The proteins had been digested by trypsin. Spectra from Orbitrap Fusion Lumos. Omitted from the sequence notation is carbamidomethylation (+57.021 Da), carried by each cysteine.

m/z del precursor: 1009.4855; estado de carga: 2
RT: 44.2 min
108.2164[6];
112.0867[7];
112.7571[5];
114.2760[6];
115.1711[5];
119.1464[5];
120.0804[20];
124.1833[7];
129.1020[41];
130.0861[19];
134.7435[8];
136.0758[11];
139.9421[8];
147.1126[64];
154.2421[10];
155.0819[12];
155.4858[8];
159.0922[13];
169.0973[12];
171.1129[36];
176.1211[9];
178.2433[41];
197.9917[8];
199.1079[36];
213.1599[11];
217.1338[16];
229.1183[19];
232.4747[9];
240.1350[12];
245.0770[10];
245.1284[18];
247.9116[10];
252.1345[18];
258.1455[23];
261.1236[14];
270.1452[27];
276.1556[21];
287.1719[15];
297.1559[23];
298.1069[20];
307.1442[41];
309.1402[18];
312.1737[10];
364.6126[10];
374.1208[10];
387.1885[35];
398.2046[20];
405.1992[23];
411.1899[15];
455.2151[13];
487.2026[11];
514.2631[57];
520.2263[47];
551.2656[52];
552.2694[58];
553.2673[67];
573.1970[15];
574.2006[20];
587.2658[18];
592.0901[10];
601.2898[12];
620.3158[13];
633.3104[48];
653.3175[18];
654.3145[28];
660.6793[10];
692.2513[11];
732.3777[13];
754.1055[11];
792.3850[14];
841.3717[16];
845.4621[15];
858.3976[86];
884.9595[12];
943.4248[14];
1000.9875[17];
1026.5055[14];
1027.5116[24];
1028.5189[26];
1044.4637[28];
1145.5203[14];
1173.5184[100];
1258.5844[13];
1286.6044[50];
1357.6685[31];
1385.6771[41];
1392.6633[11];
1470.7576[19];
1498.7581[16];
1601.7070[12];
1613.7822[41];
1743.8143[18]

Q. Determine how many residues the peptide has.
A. 17 residues long.

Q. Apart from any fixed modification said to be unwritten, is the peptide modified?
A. No reportable modification.

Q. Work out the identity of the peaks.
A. 147.1126 -> y1 +K, 276.1556 -> y2 +E, 405.1992 -> y3 +E, 520.2263 -> y4 +D, 633.3104 -> y5 +L, 732.3777 -> y6 +V, 845.4621 -> y7 +L, 514.2631 -> b4, 858.3976 -> b8, 1173.5184 -> b10 +WE, 587.2658 -> b10 2+, 1286.6044 -> b11 +L, 1385.6771 -> b12 +V, 1498.7581 -> b13 +L, 1613.7822 -> b14 +D, 129.1020 -> y1-H2O, 130.0861 -> y1-NH3, 258.1455 -> y2-H2O, 387.1885 -> y3-H2O, 1258.5844 -> y10-NH3, 841.3717 -> b8-NH3, 1145.5203 -> a10, 1470.7576 -> a13, 1000.9875 -> precursor-NH3 2+, 213.1599 -> internal LV, 229.1183 -> internal LD, 245.0770 -> internal ED, 374.1208 -> internal DEE, 487.2026 -> internal LDEE, 112.0867 -> imm R-NH3, 159.0922 -> imm W

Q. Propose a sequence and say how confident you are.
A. RIEDTAGDWELVLDEEK (confident)